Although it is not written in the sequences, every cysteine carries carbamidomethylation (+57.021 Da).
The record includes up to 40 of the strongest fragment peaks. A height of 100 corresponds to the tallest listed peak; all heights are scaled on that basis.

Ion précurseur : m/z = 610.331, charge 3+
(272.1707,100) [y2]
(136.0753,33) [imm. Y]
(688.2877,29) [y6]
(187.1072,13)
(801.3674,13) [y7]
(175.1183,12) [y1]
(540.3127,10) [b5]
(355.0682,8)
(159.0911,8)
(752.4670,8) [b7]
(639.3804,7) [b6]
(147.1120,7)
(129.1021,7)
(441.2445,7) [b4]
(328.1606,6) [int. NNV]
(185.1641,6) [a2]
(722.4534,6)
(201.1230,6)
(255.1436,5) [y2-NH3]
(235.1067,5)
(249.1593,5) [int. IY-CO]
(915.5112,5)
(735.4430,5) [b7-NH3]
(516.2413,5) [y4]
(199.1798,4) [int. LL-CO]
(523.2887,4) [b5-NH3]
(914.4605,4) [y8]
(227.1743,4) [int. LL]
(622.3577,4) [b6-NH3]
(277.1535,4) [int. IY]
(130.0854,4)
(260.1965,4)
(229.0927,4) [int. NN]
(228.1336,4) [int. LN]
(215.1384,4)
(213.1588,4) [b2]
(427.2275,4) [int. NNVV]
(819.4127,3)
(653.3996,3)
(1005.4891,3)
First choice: VLNNVVIYLLGDEDPR
ID confidence: 99%
Share of listed intensity explained: 77%
Backbone bonds with an ion: 11 of 15
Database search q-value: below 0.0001
Source protein: Huntingtin (Htt, P42859)
Position in protein: 887-902
Precursor neutral mass: 1827.971 Da

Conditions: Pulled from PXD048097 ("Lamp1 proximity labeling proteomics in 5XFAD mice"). The sample under study is from Mus musculus. The sample: treatment: proximity labeling with Lamp1 bait. Peptides were produced with trypsin as the protease. Tandem mass spectra were obtained on Q Exactive by means of HCD fragmentation.